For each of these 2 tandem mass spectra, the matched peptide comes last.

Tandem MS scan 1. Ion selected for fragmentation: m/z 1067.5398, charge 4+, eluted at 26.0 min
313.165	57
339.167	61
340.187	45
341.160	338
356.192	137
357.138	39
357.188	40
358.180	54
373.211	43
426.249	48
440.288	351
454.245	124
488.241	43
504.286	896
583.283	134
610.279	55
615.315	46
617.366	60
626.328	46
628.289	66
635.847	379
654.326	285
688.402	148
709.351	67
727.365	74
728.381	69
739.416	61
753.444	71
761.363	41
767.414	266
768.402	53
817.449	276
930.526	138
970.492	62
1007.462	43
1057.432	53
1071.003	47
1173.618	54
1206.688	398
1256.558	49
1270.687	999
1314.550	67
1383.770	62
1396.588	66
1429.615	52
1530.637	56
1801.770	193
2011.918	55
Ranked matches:
1. GTLTDGTVFDSSYDRGEPIEFQLNQLIPGWIEAIPM[Oxidation]LK (0.90)
Modifications: oxidation on M36
Elemental formula: C193H296N46O61S
Intensity explained: 81%
Bond coverage: 14 of 37
Interpreted peaks: y4 at 504.286; y5 +I at 617.366; y6 +A at 688.402; y7 +E at 817.449; y8 +I at 930.526; y10 +GW at 1173.618; y11 +P at 1270.687; y11^2 at 635.847; y12 +I at 1383.770; b4 at 373.211; b5 +D at 488.241; b10 at 1007.462; b17 at 1801.770; b19 +PI at 2011.918; b20^2 +E at 1071.003; y4-64 at 440.288; y11-64 at 1206.688; b7-18 at 628.289; b8-18 at 727.365; b23-17^2 at 1256.558; int EPI at 340.187; int PGW at 341.160; int QLN at 356.192; int IPM[Oxidation] at 358.180; int IPGW at 454.245; int PGWIE at 583.283; int PIEFQ at 615.315; int PGWIEA at 654.326

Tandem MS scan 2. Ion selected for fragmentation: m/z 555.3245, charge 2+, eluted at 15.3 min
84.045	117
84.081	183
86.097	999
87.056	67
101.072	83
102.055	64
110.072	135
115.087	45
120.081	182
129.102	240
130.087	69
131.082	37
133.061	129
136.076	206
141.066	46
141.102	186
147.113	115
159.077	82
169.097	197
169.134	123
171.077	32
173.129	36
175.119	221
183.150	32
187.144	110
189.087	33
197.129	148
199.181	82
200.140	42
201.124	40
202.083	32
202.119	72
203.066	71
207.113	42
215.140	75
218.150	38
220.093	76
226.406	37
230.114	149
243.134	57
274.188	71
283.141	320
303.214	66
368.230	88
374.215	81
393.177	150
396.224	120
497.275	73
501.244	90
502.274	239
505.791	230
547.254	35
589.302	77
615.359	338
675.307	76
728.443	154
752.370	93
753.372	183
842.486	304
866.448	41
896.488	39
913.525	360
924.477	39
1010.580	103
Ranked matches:
1. VPANLLQAQR (0.99)
Modifications: none
Elemental formula: C48H84N16O14
Intensity explained: 55%
Bond coverage: 8 of 9
Interpreted peaks: y1 +R at 175.119; y3 +AQ at 374.215; y4 +Q at 502.274; y5 +L at 615.359; y6 +L at 728.443; y7 +N at 842.486; y8 +A at 913.525; y9 +P at 1010.580; y9^2 at 505.791; b2 +VP at 197.129; y9-17^2 at 497.275; a2 at 169.134; int PA-28 at 141.102; int PA at 169.097; int PAN at 283.141; int PANL at 396.224; imm(Q-17) at 84.045; imm(L/I) at 86.097; imm(N) at 87.056; imm(Q) at 101.072

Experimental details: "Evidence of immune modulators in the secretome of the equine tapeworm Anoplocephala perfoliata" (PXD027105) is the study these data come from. The sample: organism: Anoplocephala perfoliata; material: excretory-secretory products (culture supernatant of adult worms); medium: supplemented DMEM; time: 5 h in vitro maintenance. The peptides come from proteins digested with trypsin. The instrument was Q Exactive HF.